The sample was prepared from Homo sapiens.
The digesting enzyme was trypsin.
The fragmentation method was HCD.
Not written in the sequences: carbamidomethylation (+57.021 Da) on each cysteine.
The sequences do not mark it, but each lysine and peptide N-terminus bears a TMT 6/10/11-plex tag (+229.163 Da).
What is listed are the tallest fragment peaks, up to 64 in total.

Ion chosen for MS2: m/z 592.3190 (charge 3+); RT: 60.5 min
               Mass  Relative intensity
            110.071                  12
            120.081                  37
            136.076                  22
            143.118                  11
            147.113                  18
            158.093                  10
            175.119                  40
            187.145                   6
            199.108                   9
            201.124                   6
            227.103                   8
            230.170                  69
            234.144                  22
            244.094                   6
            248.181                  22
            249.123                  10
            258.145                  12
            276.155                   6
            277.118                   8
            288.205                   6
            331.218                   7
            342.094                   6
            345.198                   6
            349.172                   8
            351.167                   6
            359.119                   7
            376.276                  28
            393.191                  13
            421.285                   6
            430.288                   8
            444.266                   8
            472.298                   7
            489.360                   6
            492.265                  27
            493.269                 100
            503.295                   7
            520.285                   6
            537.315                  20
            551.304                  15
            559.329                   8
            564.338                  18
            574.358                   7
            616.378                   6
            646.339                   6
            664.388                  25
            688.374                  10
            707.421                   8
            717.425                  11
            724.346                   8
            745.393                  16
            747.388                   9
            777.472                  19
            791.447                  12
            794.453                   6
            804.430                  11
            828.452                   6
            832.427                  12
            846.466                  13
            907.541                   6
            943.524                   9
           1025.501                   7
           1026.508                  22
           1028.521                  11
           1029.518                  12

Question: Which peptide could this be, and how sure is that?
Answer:
1. LESEGSPETLTNLR | 99%

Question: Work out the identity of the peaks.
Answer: y(1)-NH3 (158.093); y(1) (175.119); whole tag (230.170); y(2) (288.205); b(2) (472.298); y(4) (503.295); b(3) (559.329); y(5) (616.378); b(4) (688.374); y(6) (717.425); b(5) (745.393); a(6) (804.430); y(7)-H2O (828.452); b(6) (832.427); y(7) (846.466); y(8) (943.524)

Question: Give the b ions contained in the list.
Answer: b2, b3, b4, b5 and b6.

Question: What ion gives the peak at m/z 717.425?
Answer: The ion observed at m/z 717.425 is y(6). It represents the last 6 residues (TLTNLR), charge 1+.

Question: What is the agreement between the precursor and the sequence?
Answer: The calculated m/z comes out at 592.3177, for an error of +2.3 ppm.

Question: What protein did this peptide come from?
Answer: Very-long-chain (3R)-3-hydroxyacyl-CoA dehydratase 3 (HACD3, Q9P035), residues 133 to 146.